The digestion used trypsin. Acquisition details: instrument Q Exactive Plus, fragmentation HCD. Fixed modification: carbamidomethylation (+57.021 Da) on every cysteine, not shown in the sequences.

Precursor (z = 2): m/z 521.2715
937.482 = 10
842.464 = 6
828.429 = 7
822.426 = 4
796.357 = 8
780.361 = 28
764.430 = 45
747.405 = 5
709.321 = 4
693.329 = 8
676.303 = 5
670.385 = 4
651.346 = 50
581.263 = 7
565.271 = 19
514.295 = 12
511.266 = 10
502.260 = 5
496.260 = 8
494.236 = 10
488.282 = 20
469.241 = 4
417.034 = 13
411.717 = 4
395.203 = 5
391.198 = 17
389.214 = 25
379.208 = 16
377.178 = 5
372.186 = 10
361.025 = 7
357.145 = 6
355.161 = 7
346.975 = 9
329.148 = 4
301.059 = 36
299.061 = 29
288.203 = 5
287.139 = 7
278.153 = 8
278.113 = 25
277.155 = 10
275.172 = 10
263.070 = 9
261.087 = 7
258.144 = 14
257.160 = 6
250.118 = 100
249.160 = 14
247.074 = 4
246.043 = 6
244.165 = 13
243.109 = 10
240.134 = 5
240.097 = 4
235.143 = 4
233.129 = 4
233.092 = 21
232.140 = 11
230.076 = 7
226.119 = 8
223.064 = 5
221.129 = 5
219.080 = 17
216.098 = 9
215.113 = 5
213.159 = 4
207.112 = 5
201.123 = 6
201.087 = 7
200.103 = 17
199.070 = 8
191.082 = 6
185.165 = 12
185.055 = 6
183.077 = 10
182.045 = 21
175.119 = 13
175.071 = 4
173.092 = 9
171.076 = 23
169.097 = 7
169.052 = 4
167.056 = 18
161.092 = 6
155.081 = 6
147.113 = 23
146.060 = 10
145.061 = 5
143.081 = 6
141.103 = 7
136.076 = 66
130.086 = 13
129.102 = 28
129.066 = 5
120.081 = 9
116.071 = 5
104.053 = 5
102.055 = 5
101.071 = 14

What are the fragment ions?
y1 (147.113), y2 (275.172), y3 (389.214), y4 (488.282), y5 (651.346), y6 (764.430), b2 (278.113), b3 (391.198), y1-H2O (129.102), y1-NH3 (130.086), y2-H2O (257.160), y2-NH3 (258.144), y3-NH3 (372.186), y6-NH3 (747.405), b2-NH3 (261.087), a2 (250.118), imm(Q) (101.071), imm(Y) (136.076)

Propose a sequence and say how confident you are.
- NYLYVNQK (99%)

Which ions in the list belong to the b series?
b2 and b3.

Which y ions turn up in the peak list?
y1, y2, y3, y4, y5 and y6.

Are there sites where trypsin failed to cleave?
No missed sites.